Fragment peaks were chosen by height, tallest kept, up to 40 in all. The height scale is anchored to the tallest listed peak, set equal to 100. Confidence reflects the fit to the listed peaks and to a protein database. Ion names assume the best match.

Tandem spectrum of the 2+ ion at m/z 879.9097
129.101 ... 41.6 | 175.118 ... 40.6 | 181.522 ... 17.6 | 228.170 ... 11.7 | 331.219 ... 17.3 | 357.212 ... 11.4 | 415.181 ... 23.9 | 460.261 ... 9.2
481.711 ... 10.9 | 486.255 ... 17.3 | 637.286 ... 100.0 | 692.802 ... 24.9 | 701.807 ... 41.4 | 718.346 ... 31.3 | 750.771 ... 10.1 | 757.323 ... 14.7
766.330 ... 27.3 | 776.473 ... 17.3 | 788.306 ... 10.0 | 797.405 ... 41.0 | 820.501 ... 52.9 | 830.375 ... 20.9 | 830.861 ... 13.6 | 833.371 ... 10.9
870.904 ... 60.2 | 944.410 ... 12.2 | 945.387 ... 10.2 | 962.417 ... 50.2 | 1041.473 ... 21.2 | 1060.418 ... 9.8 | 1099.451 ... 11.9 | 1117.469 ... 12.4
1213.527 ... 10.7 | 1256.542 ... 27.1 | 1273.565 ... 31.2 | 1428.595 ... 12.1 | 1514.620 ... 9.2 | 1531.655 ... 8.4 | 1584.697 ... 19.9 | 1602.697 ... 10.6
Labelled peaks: 175.12 [y1]; 228.17 [b2]; 331.22 [y2]; 357.21 [b3]; 460.26 [y3]; 481.71 [y7++]; 486.26 [b4]; 637.29 [y10++]; 692.80 [y11-H2O++]; 701.81 [y11++]; 718.35 [y5]; 757.32 [y12-H2O++]; 766.33 [y12++]; 797.41 [b7]; 830.38 [y13++]; 833.37 [y6]; 870.90 [precursor-H2O++]; 944.41 [y7-H2O]; 945.39 [y7-NH3]; 962.42 [y7]; 1041.47 [b9]; 1060.42 [y8-NH3]; 1256.54 [y10-NH3]; 1273.57 [y10]; 1428.60 [b12]; 1514.62 [y12-NH3]; 1531.66 [y12]; 1584.70 [b13]
Proposed sequence: VKEEPVDEDEEERR, secure, 99%
Modified residues: none; Formula: C71H115N21O31; Calculated mass: 1757.8068 Da; Precursor error: -1.1 ppm; Explained intensity: 75%; From protein: rRNA pseudouridine synthase (TGME49_214210, A0A125YRK1); Protein positions: 438-451; Organism: Toxoplasma gondii; Order taken from the database: P5-D7

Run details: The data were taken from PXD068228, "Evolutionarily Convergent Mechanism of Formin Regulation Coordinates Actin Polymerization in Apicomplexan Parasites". Derived from Toxoplasma gondii ME49. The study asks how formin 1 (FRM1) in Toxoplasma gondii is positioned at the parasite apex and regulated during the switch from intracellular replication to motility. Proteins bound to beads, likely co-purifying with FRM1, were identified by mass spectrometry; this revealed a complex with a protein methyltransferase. Sample details: strain: ME49; extract: in-gel tryptic digest. The peptides result from digestion with trypsin. Acquisition was done on Orbitrap Eclipse.